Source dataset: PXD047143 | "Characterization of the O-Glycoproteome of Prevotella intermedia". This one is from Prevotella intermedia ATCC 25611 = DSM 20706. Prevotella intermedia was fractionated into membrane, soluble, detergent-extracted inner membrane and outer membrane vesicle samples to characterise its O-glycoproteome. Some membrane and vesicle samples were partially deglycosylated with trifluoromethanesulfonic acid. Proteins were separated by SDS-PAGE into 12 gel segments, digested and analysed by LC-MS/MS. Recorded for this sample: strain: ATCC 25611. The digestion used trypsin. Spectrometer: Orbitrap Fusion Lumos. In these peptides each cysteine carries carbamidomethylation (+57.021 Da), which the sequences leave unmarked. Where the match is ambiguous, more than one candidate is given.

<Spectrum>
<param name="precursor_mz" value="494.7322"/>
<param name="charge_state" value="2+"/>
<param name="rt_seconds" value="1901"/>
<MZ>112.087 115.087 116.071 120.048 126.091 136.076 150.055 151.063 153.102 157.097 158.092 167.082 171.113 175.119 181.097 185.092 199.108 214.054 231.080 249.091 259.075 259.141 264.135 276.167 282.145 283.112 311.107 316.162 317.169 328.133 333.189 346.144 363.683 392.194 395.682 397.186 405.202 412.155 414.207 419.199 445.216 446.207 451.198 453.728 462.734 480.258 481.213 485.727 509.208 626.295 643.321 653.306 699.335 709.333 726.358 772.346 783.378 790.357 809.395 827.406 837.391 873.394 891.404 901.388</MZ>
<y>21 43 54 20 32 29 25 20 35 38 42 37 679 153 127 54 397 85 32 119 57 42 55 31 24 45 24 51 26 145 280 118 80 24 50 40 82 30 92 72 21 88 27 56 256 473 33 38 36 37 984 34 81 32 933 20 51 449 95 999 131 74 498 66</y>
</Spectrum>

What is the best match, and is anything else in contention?
PTM(ox)YFGTR
Posterior probability: 0.99
Next best: none found

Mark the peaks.
175.119 y_1
276.167 y_2
333.189 y_3
480.258 y_4
643.321 y_5
790.357 y_6
395.682 y_6++
891.404 y_7
446.207 y_7++
199.108 b_2
346.144 b_3
509.208 b_4
158.092 y_1-NH3
259.141 y_2-NH3
316.162 y_3-NH3
626.295 y_5-NH3
726.358 y_6-CH4SO
772.346 y_6-H2O
363.683 y_6-CH4SO++
827.406 y_7-CH4SO
873.394 y_7-H2O
414.207 y_7-CH4SO++
181.097 b_2-H2O
282.145 b_3-CH4SO
328.133 b_3-H2O
171.113 a_2
481.213 a_4
462.734 parent-CH4SO++
485.727 parent-H2O++
231.080 int TM(ox)-H2O
249.091 int TM(ox)
283.112 int M(ox)Y-CO
311.107 int M(ox)Y
412.155 int TM(ox)Y
112.087 imm R-NH3
136.076 imm Y

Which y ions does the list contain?
y1, y2, y3, y4, y5, y6 and y7.